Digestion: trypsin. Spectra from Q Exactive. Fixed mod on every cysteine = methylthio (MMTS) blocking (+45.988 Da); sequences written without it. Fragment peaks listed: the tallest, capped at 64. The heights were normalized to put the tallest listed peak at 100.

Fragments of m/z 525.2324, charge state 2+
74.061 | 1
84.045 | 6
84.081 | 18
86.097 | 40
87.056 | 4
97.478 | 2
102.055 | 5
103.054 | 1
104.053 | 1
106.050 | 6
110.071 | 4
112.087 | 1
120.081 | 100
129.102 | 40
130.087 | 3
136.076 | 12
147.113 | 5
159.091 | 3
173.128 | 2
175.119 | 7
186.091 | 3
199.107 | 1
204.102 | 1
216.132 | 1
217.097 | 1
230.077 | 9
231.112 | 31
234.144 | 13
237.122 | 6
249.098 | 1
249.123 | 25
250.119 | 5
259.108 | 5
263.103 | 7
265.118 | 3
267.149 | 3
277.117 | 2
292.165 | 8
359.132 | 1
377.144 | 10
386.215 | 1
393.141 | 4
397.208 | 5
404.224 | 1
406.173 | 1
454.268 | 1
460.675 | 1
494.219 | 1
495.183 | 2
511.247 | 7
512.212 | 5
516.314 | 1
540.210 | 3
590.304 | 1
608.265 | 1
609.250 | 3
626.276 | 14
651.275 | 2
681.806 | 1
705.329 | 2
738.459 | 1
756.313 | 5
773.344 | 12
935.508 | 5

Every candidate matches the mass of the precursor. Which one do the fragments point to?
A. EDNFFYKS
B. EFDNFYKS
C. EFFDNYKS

C: EFFDNYKS.

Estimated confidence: near certain, 99%
Fragment ions: 84.045 [immonium E-H2O], 84.081 [immonium K-NH3], 87.056 [immonium N], 102.055 [a1], 106.050 [y1], 120.081 [immonium F], 136.076 [immonium Y], 216.132 [y2-H2O], 230.077 [int(DN)], 234.144 [y2], 249.123 [a2], 259.108 [b2-H2O], 263.103 [int(FD)], 277.117 [b2], 292.165 [int(YK)], 377.144 [int(FDN)], 393.141 [int(DNY)], 397.208 [y3], 406.173 [b3-H2O], 494.219 [y4-NH3], 511.247 [y4], 540.210 [int(FDNY)], 608.265 [y5-H2O], 609.250 [y5-NH3], 626.276 [y5], 756.313 [y6-NH3], 773.344 [y6]